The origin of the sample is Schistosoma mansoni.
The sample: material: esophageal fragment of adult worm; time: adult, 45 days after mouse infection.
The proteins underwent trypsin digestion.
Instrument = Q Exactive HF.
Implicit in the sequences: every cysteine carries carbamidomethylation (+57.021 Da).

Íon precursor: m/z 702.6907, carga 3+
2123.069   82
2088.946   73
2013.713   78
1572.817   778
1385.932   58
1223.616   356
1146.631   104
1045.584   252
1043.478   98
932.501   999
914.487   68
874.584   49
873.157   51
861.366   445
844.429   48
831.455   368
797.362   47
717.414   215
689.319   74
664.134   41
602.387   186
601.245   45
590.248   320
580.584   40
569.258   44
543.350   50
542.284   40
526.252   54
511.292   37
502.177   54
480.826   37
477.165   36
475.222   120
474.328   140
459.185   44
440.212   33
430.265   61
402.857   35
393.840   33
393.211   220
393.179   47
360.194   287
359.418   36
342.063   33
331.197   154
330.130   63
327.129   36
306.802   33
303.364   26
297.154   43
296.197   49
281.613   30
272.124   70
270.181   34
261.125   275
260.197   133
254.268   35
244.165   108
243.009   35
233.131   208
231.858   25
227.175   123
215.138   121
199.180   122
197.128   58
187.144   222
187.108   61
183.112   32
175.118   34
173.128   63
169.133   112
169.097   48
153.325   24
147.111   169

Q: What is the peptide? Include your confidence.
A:
1. M(+15.99)LVDDVGDVTITNDGATILK, almost certain, 99%

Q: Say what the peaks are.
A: 147.111 = y_1, 187.144 = y_3^2+, 197.128 = b_2-CH4SO, 199.180 = internal IL-CO, 215.138 = internal TI, 227.175 = internal IL, 233.131 = a_2, 260.197 = y_2, 261.125 = b_2, 272.124 = internal DVG, 296.197 = b_3-CH4SO, 330.130 = internal VDD, 360.194 = b_3, 474.328 = y_4, 475.222 = b_4, 526.252 = b_5-CH4SO, 590.248 = b_5, 602.387 = y_6, 689.319 = b_6, 717.414 = y_7, 797.362 = b_8-CH4SO, 831.455 = y_8, 861.366 = b_8, 914.487 = y_9-H2O, 932.501 = y_9, 1043.478 = b_10-H2O, 1045.584 = y_10, 1146.631 = y_11

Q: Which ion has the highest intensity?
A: You are looking at y_9 at m/z 932.501, which corresponds to the last 9 residues (TNDGATILK), charge 1+.

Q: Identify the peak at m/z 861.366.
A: What appears at m/z 861.366 is b_8, namely the first 8 residues (MLVDDVGD), charge 1+.